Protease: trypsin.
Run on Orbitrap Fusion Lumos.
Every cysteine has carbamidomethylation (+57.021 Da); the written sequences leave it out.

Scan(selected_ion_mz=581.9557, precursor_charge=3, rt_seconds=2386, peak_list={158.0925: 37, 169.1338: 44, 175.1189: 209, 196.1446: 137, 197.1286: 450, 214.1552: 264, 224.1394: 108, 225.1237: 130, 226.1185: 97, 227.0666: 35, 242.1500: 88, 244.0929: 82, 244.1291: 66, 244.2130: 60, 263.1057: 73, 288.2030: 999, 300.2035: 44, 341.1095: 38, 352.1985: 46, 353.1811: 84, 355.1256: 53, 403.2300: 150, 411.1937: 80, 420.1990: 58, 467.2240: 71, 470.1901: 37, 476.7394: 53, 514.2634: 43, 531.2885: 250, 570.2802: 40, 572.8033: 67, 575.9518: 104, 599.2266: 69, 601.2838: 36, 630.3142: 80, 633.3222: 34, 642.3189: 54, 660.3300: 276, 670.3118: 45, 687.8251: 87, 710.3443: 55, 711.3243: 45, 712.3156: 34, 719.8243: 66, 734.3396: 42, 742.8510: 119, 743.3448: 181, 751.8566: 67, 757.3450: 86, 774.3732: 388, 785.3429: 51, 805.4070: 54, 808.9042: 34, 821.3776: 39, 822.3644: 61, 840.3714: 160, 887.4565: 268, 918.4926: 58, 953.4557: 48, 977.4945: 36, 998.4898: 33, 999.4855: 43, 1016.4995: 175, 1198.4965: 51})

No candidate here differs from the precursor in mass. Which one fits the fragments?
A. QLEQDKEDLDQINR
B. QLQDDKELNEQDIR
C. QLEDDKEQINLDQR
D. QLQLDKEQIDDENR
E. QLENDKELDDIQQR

B, that is, QLQDDKELNEQDIR. Matched fragment ions of the b and y series: 3 for A, 13 for B, 4 for C, 4 for D and 8 for E.

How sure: almost certain, 99%
Labelled peaks: 288.2030 [y2+]; 774.3732 [y6+]; 660.3300 [y5+]; 887.4565 [y7+]; 214.1552 [a2+]; 531.2885 [y4+]; 175.1189 [y1+]; 743.3448 [y12-NH3++]; 1016.4995 [y8+]; 840.3714 [b7-NH3+]; 403.2300 [y3+]; 225.1237 [b2-NH3+]; 742.8510 [y12-H2O++]; 224.1394 [b2-H2O+]; 575.9518 [prec-H2O+++]; 242.1500 [b2+]; 687.8251 [y11++]; 757.3450 [y6-NH3+]; 353.1811 [b3-NH3+]; 244.0929 [internal QD]; 630.3142 [y10++]; 467.2240 [b4-H2O+]; 751.8566 [y12++]; 572.8033 [y9++]; 719.8243 [b12-H2O++]; 244.1291 [internal DK]; 420.1990 [b7-H2O++]; 710.3443 [b6-H2O+]; 642.3189 [y5-H2O+]; 476.7394 [b8-H2O++]; 953.4557 [b8-NH3+]; 352.1985 [b3-H2O+]; 711.3243 [b6-NH3+]; 514.2634 [y4-NH3+]; 158.0925 [y1-NH3+]; 998.4898 [y8-H2O+]